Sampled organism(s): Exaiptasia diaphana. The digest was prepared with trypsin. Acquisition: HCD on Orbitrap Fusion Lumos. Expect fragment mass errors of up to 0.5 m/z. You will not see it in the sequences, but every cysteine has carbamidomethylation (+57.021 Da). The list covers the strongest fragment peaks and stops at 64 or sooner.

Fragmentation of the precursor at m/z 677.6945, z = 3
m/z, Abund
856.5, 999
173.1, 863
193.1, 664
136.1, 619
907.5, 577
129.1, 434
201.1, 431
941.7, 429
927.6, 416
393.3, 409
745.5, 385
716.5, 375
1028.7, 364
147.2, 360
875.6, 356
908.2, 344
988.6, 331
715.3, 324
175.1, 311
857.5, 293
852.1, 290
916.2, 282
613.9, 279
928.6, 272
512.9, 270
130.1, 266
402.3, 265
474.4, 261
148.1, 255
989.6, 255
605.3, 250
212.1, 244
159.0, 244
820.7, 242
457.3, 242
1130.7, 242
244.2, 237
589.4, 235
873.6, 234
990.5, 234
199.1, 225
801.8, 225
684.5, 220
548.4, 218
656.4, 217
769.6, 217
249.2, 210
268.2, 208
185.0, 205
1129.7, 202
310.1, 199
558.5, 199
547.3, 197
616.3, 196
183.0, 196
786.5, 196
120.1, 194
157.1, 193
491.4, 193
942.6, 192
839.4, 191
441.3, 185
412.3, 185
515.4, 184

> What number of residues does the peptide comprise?
Peptide length = 20 residues.

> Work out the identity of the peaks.
175.1 y1 +R, 402.3 y4 +GGL, 515.4 y5 +L, 715.3 y7 +AE, 786.5 y8 +A, 873.6 y9 +S, 988.6 y10 +D, 616.3 y12^2+ +DK, 801.8 y16^2+, 852.1 y17^2+ +T, 916.2 y18^2+ +Q, 201.1 b2 +TV, 157.1 y1-H2O, 412.3 b4-H2O, 173.1 a2, 989.6 y10 isotope

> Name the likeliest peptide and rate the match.
* TVQTISAVDKDSAAELGGLR (prob. 99%)

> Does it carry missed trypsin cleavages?
Yes: after K10 (1 in all).

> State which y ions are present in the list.
y1, y4, y5, y7, y8, y9, y10, y12, y16, y17 and y18.

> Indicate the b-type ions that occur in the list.
b2.